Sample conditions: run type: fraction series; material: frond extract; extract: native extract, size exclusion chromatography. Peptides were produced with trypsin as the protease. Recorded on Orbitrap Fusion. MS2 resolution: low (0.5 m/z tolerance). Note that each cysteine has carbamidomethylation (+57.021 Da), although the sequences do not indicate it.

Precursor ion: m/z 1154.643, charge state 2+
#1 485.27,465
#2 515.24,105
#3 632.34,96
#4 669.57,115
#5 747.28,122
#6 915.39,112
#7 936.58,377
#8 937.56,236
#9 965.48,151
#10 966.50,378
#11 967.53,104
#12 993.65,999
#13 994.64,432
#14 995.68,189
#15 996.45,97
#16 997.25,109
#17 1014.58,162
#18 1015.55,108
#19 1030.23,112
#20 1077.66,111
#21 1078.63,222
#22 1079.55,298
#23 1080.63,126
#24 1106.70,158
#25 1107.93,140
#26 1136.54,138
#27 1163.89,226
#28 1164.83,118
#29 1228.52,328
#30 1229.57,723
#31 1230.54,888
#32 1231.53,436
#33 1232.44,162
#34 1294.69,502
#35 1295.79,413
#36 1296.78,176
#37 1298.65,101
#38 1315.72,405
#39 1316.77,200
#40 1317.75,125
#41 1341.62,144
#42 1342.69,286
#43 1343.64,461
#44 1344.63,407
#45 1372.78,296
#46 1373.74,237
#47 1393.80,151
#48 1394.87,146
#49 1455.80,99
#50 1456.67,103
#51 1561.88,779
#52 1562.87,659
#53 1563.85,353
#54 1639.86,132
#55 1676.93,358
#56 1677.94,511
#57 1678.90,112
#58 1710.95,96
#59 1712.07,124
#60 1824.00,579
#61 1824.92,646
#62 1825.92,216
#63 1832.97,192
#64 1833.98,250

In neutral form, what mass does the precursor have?
In daltons, 2307.271, from (m/z − 1.00728) × 2.

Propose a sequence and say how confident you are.
SFAAVGVDPAVMGIGPAVAIPAAVK
Chance of being right: 0.99
Next best: n/a

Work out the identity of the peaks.
y11 at 993.65; y17 at 1561.88; y17 13C at 1562.87; b20 13C at 1824.92; b20 at 1824.00; y14 at 1294.69; y5 at 485.27; y11 13C at 994.64; y14 13C at 1295.79; b14 at 1315.72; y21^2+ at 966.50; y10 at 936.58; y18 at 1676.93; b15 at 1372.78; y20 13C at 1833.98; b15 13C at 1373.74; y10 13C at 937.56; b14 13C at 1316.77; y20 at 1832.97; b11 at 1014.58; y12 at 1106.70; y15 at 1393.80; y15 13C at 1394.87; b18 at 1639.86; b19 13C at 1712.07; b8 at 747.28; y7 at 669.57; b10 at 915.39; b11 13C at 1015.55; b6-18 at 515.24; b7 at 632.34; b19 at 1710.95